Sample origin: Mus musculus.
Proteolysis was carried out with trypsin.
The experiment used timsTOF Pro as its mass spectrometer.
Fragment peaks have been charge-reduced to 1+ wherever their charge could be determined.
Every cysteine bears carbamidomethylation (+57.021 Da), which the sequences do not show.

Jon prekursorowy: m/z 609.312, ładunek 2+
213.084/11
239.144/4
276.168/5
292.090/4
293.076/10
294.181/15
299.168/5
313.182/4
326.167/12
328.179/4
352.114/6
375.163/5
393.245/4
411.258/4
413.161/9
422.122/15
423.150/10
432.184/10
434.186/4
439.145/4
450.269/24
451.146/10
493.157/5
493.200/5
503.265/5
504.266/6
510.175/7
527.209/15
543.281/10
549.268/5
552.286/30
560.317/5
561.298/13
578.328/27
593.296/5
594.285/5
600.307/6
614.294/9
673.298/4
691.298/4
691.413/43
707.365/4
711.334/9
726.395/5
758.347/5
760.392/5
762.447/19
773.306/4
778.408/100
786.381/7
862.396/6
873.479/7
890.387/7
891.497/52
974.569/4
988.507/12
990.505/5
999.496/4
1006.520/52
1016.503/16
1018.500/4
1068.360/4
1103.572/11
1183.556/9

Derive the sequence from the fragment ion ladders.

Precursor record: m/z 609.312 | charge 2+ | neutral mass 1216.609 Da.

The y-ion series, read from the C-terminus, with a start of 19.018 (water plus a proton):
y2 294.181: +275.163 = a gap that may be F + K (this step gives no order)
y3 393.245: +99.064 = V
y4 450.269: +57.024 = G
y5 578.328: +128.059 = Q
y6 691.413: +113.085 = L/I
y7 762.447: +71.034 = A
y8 891.497: +129.050 = E
y9 1006.520: +115.023 = D
y10 1103.572: +97.052 = P
Spacing between the final y ion and MH+: 114.04 = N

Putting the steps together: NPDEALQGV<275.163>. This is not a full sequence. Leu and Ile weigh the same, so both are written L.

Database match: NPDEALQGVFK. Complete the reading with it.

275.163 = FK (calculated 275.163)
Whole peptide: calculated 1216.609 Da, measured 1216.609.

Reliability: secure, 99%
Matched peaks: 294.181 is y2, 393.245 is y3, 450.269 is y4, 578.328 is y5, 691.413 is y6, 762.447 is y7, 891.497 is y8, 1006.520 is y9, 1103.572 is y10, 552.286 is y10^2, 527.209 is b5, 276.168 is y2-18, 561.298 is y5-17, 873.479 is y8-18, 988.507 is y9-18, 543.281 is y10-18^2, 439.145 is b4-17, 600.307 is precursor-18^2